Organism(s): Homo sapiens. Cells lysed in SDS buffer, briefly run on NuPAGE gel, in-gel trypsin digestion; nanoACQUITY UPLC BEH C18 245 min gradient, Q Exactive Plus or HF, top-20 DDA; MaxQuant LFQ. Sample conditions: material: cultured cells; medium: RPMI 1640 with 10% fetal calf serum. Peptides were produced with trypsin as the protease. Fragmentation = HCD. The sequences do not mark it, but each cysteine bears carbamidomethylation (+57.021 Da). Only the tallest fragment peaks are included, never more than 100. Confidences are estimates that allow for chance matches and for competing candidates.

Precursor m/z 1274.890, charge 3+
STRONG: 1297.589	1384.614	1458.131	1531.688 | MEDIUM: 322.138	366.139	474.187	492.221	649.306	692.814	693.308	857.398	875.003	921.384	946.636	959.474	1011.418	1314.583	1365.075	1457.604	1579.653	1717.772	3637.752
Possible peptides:
1) SYAQSQGWWTGEGEFN(deam)FSEVFSPVEDHLDCGAGK	strong
Monoisotopic mass: 3821.6216 Da | Matched intensity: 71% | Source protein: Secernin-1 (SCRN1, Q12765) | Location: 206-239 | Measured neutral mass: 3821.648 Da
Assignments:
322.138: b(3)
492.221: y(5)
649.306: y(12)++
692.814: y(13)++
857.398: y(8)
1297.589: y(12)
1314.583: y(24)++
1365.075: y(25)++
1384.614: y(13)
1458.131: y(26)++
1531.688: y(14)
1579.653: y(28)++